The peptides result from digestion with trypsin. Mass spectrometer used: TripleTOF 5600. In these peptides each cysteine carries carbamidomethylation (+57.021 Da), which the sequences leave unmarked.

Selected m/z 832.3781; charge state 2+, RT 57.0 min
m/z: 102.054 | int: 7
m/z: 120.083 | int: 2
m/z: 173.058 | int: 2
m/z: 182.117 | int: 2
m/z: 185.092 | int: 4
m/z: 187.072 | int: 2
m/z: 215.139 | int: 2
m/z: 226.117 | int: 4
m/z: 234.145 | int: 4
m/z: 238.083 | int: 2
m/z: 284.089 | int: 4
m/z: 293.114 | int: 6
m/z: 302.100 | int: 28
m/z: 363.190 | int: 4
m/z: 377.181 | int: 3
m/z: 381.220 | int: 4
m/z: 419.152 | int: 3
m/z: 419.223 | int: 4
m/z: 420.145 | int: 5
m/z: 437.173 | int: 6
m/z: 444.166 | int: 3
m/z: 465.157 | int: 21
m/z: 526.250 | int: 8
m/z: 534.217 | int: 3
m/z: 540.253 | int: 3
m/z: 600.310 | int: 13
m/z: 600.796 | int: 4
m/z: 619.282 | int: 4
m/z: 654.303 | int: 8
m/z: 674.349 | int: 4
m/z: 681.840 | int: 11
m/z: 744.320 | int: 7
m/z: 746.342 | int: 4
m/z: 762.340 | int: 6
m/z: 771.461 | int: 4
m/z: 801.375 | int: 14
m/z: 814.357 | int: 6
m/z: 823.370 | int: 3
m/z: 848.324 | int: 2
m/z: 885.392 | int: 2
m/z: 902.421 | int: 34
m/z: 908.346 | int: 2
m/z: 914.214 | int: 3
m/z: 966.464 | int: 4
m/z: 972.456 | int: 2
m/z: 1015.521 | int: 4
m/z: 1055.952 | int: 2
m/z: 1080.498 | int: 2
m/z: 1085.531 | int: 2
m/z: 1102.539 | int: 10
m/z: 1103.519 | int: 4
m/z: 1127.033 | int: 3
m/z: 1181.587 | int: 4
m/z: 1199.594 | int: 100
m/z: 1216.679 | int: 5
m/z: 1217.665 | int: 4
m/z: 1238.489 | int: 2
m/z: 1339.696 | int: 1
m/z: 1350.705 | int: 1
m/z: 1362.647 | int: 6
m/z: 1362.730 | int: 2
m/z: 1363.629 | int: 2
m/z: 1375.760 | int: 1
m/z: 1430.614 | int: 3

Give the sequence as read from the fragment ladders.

The precursor appears at m/z 832.3781 with charge 2+; its neutral mass is 1662.742 Da.

y-ion ladder, read starting at the C-terminus, from H2O plus a proton (19.018):
y2 234.145: +215.127 = tentatively K + S, order unknown
y3 363.190: +129.045 = E
y4 526.250: +163.060 = Y
y5 654.303: +128.053 = Q
y6 801.375: +147.072 = F
y7 902.421: +101.046 = T
y8 1015.521: +113.100 = L/I
y9 1102.539: +87.018 = S
y10 1199.594: +97.055 = P
y11 1362.647: +163.053 = Y
From the last y ion to the intact peptide (MH+): 301.10 = tentatively D + W, order unknown

We read the b series from the N-terminus, starting from a proton (1.007):
b2 173.058: +172.051 = tentatively D + G, order unknown
b3 302.100: +129.042 = E
b4 465.157: +163.057 = Y
b(n) 762.340: +297.183 = an unread stretch
b(n) 1430.614: +668.274 = an unread stretch
From: last b ion; to: whole peptide (MH+ - H2O); difference: 215.12 = tentatively K + S, order unknown

That gives (172.051 Da)EYPSLTFQYE(215.127 Da); these steps do not settle the rest. L stands for leucine or isoleucine, which have the same mass.

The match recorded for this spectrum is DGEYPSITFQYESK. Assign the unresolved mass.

Gap 172.051 -> DG (172.048)
Gap 215.127 -> SK (215.127)
Whole peptide: calculated 1662.741 Da, measured 1662.742.

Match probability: 0.99
Peak labels: 1199.594 y(10), 902.421 y(7), 302.100 b(3), 465.157 b(4), 801.375 y(6), 600.310 y(10) 2+, 681.840 y(11) 2+, 1102.539 y(9), 526.250 y(4), 654.303 y(5), 744.320 b(7)-H2O, 102.054 imm E, 293.114 internal EY, 762.340 b(7), 1362.647 y(11), 234.145 y(2), 284.089 b(3)-H2O, 1181.587 y(10)-H2O, 363.190 y(3), 1015.521 y(8), 185.092 internal PS, 746.342 y(12) 2+, 674.349 internal PSITFQ, 823.370 precursor-H2O 2+, 377.181 internal TFQ, 1430.614 b(12), 120.083 imm F, 187.072 internal GE, 1085.531 y(9)-NH3, 173.058 b(2), 885.392 y(7)-NH3, 215.139 internal IT